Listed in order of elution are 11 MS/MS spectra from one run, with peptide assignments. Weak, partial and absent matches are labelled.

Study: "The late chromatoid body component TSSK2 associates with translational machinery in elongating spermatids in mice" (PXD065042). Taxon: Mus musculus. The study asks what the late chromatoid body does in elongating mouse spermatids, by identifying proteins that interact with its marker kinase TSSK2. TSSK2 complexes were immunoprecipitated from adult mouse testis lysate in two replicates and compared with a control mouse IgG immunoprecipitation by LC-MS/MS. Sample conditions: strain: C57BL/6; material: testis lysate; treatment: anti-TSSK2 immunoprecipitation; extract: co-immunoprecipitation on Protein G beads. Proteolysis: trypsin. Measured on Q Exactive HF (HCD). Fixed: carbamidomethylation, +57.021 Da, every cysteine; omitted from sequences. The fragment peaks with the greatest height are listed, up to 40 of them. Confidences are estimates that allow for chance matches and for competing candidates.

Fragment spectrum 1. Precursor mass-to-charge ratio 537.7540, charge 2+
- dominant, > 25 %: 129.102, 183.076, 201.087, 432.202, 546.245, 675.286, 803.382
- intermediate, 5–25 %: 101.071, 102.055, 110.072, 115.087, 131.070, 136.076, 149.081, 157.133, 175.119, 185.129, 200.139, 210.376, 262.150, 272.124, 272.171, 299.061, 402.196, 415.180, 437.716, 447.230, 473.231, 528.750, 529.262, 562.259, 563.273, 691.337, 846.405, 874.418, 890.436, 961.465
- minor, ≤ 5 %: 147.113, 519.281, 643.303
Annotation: 675.286 is y5, 183.076 is b2-H2O, 803.382 is y6, 546.245 is y4, 432.202 is y3, 201.087 is b2, 175.119 is y1, 200.139 is internal-AK, 874.418 is y7, 272.124 is b3, 529.262 is b5, 402.196 is y6²⁺, 473.231 is y8²⁺, 437.716 is y7²⁺, 528.750 is parent-H2O²⁺, 102.055 is a1, 415.180 is y3-NH3, 643.303 is b6
Ranking:
1) (+42.01)-SAAKENPCR (prob. 0.99)
Matched intensity: 56%
Measured neutral mass: 1073.493 Da

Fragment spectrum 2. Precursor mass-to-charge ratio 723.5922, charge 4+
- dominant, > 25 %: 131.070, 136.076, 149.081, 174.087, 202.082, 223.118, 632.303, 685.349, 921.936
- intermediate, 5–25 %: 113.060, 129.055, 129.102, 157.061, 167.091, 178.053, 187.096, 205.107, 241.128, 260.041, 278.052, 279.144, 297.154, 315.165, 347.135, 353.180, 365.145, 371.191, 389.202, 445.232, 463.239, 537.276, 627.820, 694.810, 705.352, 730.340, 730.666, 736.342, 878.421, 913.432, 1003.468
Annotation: 136.076 is imm(Y), 921.936 is y16²⁺, 685.349 is b5, 1003.468 is y17²⁺, 365.145 is internal-NSY, 736.342 is y19³⁺, 705.352 is y12²⁺, 878.421 is y15²⁺, 347.135 is internal-NSY-H2O, 913.432 is y16-NH3²⁺, 129.102 is y1-H2O
Ranking:
1) NWVERNSYSCSVVHEGLHNHHTTK (prob. 0.60)
Measured neutral mass: 2890.340 Da

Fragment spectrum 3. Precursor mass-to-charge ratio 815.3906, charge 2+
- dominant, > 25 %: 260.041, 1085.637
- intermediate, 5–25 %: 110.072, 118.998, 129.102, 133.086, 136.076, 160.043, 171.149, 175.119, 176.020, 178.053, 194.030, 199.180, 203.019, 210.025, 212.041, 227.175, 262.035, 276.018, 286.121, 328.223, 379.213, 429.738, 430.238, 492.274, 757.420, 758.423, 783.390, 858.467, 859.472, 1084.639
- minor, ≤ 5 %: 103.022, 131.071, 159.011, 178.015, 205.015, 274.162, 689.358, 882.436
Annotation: 783.390 is parent-CH4SO²⁺, 175.119 is y1, 110.072 is imm(H), 286.121 is b3
Ranking:
1) MGPLGLDHM(+15.99)ASSIER (prob. 0.55)
Measured neutral mass: 1628.767 Da

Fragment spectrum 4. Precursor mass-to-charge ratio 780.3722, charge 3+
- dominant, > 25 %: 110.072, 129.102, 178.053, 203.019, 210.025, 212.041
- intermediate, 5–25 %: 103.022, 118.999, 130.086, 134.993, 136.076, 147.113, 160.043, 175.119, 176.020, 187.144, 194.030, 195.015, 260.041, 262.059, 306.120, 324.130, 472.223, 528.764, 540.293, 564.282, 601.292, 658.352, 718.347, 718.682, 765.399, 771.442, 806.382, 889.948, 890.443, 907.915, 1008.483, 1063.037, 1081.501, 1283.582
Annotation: 110.072 is imm(H), 129.102 is y1-H2O, 472.223 is b9²⁺, 147.113 is y1, 1008.483 is y18²⁺, 718.682 is y19³⁺ isotope, 806.382 is b8, 324.130 is b3, 306.120 is b3-H2O, 1283.582 is y11, 564.282 is b11²⁺, 130.086 is y1-NH3, 528.764 is b10²⁺, 718.347 is y19³⁺, 1081.501 is y9
Ranking:
1) GEHGNTPLHLAMSKDNMEMVK (prob. 0.90)
Matched intensity: 35%
Measured neutral mass: 2338.095 Da

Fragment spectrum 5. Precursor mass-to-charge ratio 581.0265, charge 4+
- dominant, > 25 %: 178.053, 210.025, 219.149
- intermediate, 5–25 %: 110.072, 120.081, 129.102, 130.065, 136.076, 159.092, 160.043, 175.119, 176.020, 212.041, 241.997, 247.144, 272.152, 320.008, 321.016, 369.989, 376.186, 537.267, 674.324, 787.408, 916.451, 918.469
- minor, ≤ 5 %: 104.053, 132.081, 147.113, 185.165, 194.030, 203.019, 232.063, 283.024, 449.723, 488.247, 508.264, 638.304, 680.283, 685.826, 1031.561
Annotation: 159.092 is imm(W), 110.072 is imm(H), 175.119 is y1, 272.152 is y4²⁺, 685.826 is y13²⁺
Ranking:
1) WSWGSPLHGSSSIHSGDPDRR (prob. 0.60)
Measured neutral mass: 2320.077 Da
Looks chimeric with: FVEIHFNEK, charge 2, m/z 581.80; its peaks: 147.113 is y1, 247.144 is b2, 376.186 is b3, 537.267 is y4, 674.324 is y5, 787.408 is y6, 916.451 is y7

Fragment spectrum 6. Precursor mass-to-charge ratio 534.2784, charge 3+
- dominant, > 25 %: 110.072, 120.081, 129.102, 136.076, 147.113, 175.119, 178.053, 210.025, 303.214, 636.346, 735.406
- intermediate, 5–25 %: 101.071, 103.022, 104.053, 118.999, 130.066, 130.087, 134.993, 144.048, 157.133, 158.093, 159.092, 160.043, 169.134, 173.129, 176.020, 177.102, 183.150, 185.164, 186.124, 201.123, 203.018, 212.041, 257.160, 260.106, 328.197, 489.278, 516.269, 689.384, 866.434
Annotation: 120.081 is imm(F), 175.119 is y1, 136.076 is imm(Y), 636.346 is y5, 303.214 is y2, 186.124 is b2, 104.053 is imm(M), 489.278 is y4, 158.093 is y1-NH3
Ranking:
1) GKTDYGLMVFADKR (prob. 0.90)
Matched intensity: 37%
Measured neutral mass: 1599.813 Da

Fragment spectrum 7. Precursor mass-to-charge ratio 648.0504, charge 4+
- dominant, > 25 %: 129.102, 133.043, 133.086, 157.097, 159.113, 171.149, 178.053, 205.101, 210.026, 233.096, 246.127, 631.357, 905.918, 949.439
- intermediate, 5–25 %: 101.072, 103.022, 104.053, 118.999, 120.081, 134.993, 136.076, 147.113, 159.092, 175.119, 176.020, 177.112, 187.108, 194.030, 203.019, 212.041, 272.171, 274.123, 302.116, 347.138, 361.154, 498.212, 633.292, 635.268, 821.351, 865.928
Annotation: 205.101 is a2, 949.439 is y15²⁺, 905.918 is y14²⁺, 233.096 is b2, 133.043 is imm(C(cam)), 347.138 is internal-SVC, 635.268 is y4, 821.351 is y5, 136.076 is imm(Y), 302.116 is b3-H2O, 361.154 is internal-CIS, 498.212 is y3, 104.053 is imm(M), 633.292 is y15³⁺, 101.072 is imm(Q), 159.092 is imm(W), 175.119 is y1
Ranking:
1) TMSVCISPYSGKDTQIWHYCR (prob. 0.90)
Matched intensity: 36%
Measured neutral mass: 2588.172 Da

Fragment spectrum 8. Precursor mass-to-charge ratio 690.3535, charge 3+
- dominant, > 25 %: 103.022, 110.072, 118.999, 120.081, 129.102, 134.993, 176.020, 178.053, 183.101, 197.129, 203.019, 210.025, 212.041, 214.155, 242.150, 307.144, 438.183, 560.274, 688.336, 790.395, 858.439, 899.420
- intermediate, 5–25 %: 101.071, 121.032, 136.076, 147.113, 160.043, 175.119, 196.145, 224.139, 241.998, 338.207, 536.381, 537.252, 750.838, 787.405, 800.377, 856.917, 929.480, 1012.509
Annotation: 899.420 is b8, 688.336 is y5, 560.274 is y4, 858.439 is y7, 929.480 is y8, 101.071 is imm(Q), 1012.509 is b9, 787.405 is y6, 175.119 is y1
Ranking:
1) DQERVAEAIQAAVQEQQR (prob. 0.90)
Matched intensity: 18%
Measured neutral mass: 2068.039 Da

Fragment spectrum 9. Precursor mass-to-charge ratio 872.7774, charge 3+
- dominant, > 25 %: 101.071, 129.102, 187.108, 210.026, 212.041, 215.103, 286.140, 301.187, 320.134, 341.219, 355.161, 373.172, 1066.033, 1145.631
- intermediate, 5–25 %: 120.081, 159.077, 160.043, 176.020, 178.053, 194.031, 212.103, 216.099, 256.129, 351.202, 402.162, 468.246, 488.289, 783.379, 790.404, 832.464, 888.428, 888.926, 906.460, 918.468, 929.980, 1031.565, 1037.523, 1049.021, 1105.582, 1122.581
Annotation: 187.108 is a2, 215.103 is b2, 1066.033 is y18²⁺, 355.161 is b4-H2O, 286.140 is b3, 101.071 is imm(Q), 373.172 is b4, 129.102 is y1-H2O, 929.980 is y15²⁺, 159.077 is internal-AS, 1037.523 is y17²⁺, 918.468 is y7, 1122.581 is y19²⁺, 790.404 is y6, 216.099 is internal-SQ, 468.246 is b5-H2O
Ranking:
1) DVASLGSQLQDTQELLQEETRQK (prob. 0.90)
Matched intensity: 52%
Measured neutral mass: 2615.310 Da

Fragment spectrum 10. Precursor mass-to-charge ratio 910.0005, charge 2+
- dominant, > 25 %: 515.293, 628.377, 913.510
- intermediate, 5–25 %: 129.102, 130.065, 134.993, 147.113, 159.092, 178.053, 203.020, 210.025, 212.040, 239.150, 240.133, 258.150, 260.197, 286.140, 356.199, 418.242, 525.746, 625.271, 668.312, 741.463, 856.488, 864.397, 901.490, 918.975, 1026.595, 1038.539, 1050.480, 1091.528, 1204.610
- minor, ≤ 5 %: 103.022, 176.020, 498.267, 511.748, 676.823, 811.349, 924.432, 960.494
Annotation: 913.510 is y8-NH3, 129.102 is y1-H2O, 901.490 is parent-NH3²⁺, 1091.528 is b10, 1204.610 is b11, 356.199 is b3, 260.197 is y2, 147.113 is y1, 960.494 is b9
Ranking:
1) QARPTYATAMLQNLLK (prob. 0.90)
Matched intensity: 25%
Measured neutral mass: 1817.986 Da

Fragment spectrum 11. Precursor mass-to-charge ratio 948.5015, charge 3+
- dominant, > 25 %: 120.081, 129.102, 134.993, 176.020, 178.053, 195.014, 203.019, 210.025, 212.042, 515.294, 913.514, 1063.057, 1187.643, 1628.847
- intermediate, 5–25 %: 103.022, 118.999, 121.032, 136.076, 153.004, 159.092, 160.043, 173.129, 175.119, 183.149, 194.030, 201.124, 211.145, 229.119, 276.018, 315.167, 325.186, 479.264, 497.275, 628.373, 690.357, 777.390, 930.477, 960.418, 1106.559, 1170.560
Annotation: 120.081 is imm(F), 1187.643 is y11, 129.102 is y1-H2O, 1063.057 is y21²⁺, 1628.847 is y15, 173.129 is a2, 325.186 is internal-PGAV, 315.167 is b3, 201.124 is b2, 497.275 is internal-PGAVTA, 159.092 is imm(W)
Ranking:
1) SLNFGSLPGAVTAPCLAPTGVSWADKVK (prob. 0.60)
Measured neutral mass: 2842.483 Da